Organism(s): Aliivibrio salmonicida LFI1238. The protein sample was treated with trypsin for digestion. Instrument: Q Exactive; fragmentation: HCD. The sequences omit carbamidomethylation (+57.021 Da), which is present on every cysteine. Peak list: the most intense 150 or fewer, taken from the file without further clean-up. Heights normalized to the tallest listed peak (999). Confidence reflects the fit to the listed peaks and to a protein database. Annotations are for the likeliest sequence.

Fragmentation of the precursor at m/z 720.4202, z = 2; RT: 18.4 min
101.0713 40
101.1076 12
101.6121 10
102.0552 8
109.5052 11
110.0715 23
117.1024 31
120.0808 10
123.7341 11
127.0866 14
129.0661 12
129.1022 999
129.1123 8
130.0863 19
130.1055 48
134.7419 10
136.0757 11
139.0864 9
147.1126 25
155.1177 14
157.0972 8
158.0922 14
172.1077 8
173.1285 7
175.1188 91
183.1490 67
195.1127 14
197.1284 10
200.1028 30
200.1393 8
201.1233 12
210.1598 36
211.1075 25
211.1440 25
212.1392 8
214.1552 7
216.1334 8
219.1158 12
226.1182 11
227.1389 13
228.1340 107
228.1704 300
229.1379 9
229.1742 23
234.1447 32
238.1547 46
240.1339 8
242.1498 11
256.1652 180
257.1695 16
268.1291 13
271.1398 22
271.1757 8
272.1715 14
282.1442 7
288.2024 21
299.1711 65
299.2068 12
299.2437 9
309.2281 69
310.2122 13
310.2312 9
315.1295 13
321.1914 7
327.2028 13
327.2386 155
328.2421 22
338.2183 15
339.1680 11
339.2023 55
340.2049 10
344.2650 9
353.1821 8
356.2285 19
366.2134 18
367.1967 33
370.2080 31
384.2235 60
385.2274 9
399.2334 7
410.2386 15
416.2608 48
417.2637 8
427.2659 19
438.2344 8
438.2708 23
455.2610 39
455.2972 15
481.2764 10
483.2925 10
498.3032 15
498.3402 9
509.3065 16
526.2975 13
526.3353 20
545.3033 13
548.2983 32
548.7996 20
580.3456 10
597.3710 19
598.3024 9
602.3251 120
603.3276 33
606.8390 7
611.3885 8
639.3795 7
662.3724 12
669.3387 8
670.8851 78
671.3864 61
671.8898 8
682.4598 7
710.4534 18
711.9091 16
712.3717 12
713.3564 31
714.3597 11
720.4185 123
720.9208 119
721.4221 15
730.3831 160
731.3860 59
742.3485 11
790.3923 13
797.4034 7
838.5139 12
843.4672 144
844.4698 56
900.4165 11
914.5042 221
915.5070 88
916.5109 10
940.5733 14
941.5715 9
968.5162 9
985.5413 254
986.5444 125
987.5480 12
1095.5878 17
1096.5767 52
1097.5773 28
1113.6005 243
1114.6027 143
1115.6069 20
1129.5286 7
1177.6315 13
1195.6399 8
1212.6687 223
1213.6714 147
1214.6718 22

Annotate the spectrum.
101.0713 immonium Q
101.1076 immonium K
102.0552 immonium E
129.1123 immonium R
158.0922 y1-17
172.1077 internal QA-28
175.1188 y1
200.1028 internal QA
200.1393 internal VQ-28
210.1598 b2-18
211.1440 b2-17
214.1552 internal IQ-28
228.1340 internal VQ
228.1704 b2
229.1379 internal VQ iso1
229.1742 b2 iso1
242.1498 internal IQ
256.1652 internal AAI
257.1695 internal AAI iso1
271.1398 internal QAA
271.1757 y2-17
288.2024 y2
299.1711 internal VQA
299.2437 a3
309.2281 b3-18
310.2122 b3-17
310.2312 b3-18 iso1
315.1295 internal QGE
327.2386 b3
328.2421 b3 iso1
356.2285 internal KVQ
370.2080 internal VQAA
384.2235 internal QAAI
385.2274 internal QAAI iso1
399.2334 y3-17
416.2608 y3
417.2637 y3 iso1
427.2659 internal KVQA
438.2708 b4-17
455.2972 b4
498.3402 a5
509.3065 b5-17
526.3353 b5
545.3033 y4
548.2983 y10-18(2+)
548.7996 y10-18(2+) iso1
580.3456 b6-17
597.3710 b6
602.3251 y5
603.3276 y5 iso1
606.8390 y11(2+)
662.3724 y12-17(2+)
670.8851 y12(2+)
671.3864 y12(2+) iso1
671.8898 y12(2+) iso2
682.4598 a7
710.4534 b7
711.9091 prec-17(2+)
712.3717 y6-18
713.3564 y6-17
714.3597 y6-17 iso1
720.4185 prec(2+)
720.9208 prec(2+) iso1
721.4221 prec(2+) iso2
730.3831 y6
731.3860 y6 iso1
838.5139 b8
843.4672 y7
844.4698 y7 iso1
914.5042 y8
915.5070 y8 iso1
916.5109 y8 iso2
968.5162 y9-17
985.5413 y9
986.5444 y9 iso1
987.5480 y9 iso2
1095.5878 y10-18
1096.5767 y10-17
1097.5773 y10-17 iso1
1113.6005 y10
1114.6027 y10 iso1
1115.6069 y10 iso2
1195.6399 y11-17
1212.6687 y11
1213.6714 y11 iso1
1214.6718 y11 iso2

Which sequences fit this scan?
{"VKVQAAIQGEQLR": 0.99}

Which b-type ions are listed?
b2, b3, b4, b5, b6, b7 and b8.

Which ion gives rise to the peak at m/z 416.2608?
What appears at m/z 416.2608 is y3, namely the last 3 residues (QLR), charge 1+.

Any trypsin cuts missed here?
1 missed, following K2.